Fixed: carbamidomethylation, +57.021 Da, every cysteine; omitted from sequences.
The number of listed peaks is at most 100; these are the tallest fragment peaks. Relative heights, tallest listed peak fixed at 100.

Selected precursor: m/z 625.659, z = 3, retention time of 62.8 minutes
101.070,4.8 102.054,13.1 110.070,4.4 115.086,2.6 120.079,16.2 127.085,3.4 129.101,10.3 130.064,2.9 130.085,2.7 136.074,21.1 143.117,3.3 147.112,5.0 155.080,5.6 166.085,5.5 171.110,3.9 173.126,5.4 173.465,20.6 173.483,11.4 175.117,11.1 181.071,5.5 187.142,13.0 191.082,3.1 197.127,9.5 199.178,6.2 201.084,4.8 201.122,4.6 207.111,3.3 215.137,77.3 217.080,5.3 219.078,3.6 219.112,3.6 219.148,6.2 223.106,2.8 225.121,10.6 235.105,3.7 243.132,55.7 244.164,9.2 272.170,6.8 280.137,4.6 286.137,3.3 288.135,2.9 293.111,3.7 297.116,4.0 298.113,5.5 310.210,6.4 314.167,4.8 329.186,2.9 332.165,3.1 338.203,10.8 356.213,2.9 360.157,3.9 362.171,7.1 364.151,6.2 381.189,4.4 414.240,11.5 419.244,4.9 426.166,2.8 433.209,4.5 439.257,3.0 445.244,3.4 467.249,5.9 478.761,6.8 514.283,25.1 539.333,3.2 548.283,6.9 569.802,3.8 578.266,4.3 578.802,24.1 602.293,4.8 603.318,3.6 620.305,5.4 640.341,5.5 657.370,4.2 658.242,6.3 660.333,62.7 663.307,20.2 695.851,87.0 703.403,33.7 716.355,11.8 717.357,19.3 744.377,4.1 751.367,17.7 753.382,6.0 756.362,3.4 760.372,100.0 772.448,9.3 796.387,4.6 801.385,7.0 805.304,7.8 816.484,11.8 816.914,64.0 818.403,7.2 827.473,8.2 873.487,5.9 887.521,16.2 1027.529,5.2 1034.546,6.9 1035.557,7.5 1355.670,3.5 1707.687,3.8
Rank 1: ELIEAYEAEGIATGRPR
How sure: confident
Chemical formula: C81H131N23O28; Calculated mass: 1873.9534 Da; Share of listed intensity explained: 58%; Bond coverage: 11 of 16; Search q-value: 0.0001; Order taken from the database: E1-L2, G10-I11, A12-R15
Annotated peaks: 760.372 -> y14++, 695.851 -> y13++, 215.137 -> a2, 816.914 -> y15++, 660.333 -> y12++, 243.132 -> b2, 514.283 -> y10++, 578.802 -> y11++, 136.074 -> Imm-Y, 751.367 -> y14-H2O++, 102.054 -> a1, 414.240 -> y8++, 175.117 -> y1, 338.203 -> b3-H2O, 225.121 -> b2-H2O, 827.473 -> y8, 272.170 -> y2, 478.761 -> y9++, 467.249 -> b4-H2O, 640.341 -> y6-NH3, 201.084 -> internal EA, 314.167 -> internal IEA, 657.370 -> y6, 171.110 -> internal GI, 569.802 -> y11-H2O++, 293.111 -> internal YE, 235.105 -> internal AY, 143.117 -> internal GI-CO, 207.111 -> internal AY-CO, 356.213 -> b3

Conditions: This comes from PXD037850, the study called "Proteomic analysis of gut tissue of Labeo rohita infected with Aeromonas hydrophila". The sample material stems from Labeo rohita. Proteomic comparison of intestine tissue of Labeo rohita (rohu) infected with Aeromonas hydrophila versus PBS-injected controls, sampled 48 hours after challenge. Label-free discovery proteomics on four pooled samples per group, with targeted SRM validation. SDS lysis, FASP trypsin digestion, C18 tip cleanup; 1 ug peptides on Easy-nLC 1200 with Orbitrap Fusion, 120 min gradient, DDA, label-free quantification. Experimental condition: material: intestine tissue; treatment: vehicle (PBS injection); time: 48 hours post infection. Peptides were produced with trypsin as the protease. Which instrument and fragmentation? Orbitrap Fusion and HCD.